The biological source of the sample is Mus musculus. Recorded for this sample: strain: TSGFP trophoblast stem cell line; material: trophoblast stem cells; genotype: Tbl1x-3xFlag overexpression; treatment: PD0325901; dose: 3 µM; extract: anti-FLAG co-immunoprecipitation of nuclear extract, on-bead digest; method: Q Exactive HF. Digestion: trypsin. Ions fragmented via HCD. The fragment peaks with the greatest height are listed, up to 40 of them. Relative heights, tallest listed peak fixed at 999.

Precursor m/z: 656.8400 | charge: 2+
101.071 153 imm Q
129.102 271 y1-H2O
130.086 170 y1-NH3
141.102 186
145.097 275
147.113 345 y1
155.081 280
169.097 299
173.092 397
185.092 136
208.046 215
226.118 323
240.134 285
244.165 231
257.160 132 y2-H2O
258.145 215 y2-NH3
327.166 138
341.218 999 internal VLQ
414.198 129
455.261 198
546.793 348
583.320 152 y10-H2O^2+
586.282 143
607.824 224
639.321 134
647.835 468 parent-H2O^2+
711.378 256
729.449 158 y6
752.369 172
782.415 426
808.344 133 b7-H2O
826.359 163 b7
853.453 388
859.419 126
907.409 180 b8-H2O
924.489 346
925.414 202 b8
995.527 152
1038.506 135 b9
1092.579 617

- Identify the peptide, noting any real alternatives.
  ETESHLEVLQK
Reliability: 99%

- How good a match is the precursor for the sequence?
  Theoretical m/z 656.8408; mass error -1.2 ppm.

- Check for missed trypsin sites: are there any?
  None were missed.